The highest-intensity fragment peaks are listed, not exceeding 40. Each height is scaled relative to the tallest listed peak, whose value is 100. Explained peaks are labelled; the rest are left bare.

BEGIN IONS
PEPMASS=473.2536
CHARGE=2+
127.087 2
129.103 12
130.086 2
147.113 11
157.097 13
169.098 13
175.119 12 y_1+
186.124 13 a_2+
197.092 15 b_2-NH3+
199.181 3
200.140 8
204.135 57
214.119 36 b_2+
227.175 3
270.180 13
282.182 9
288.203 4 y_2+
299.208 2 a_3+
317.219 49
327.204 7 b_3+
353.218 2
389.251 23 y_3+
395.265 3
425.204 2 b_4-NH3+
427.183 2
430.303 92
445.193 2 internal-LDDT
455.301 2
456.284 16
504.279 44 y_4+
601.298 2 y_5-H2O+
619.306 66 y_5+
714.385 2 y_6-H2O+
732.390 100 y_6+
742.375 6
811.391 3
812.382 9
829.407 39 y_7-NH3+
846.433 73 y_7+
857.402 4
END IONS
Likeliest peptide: VNLDDTIR
Estimated confidence: 99%
Modified residues: none
Formula: C39H68N12O15
Calculated monoisotopic mass: 944.4927 Da
Error: -0.1 ppm
Intensity explained: 57%
Cleavages seen: 7 of 7
Residues the ladder does not order: none

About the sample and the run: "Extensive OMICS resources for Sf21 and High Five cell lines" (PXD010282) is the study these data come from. The study's record names Spodoptera frugiperda and Trichoplusia ni. Sample details: strain: High Five; material: cells; extract: tryptic peptides, high pH reversed-phase prefractionated; method: MaxQuant Andromeda peak list, HCD FTMS. Peptides were generated by digestion with trypsin. Charge deconvolution was applied to those fragments whose charge was readable.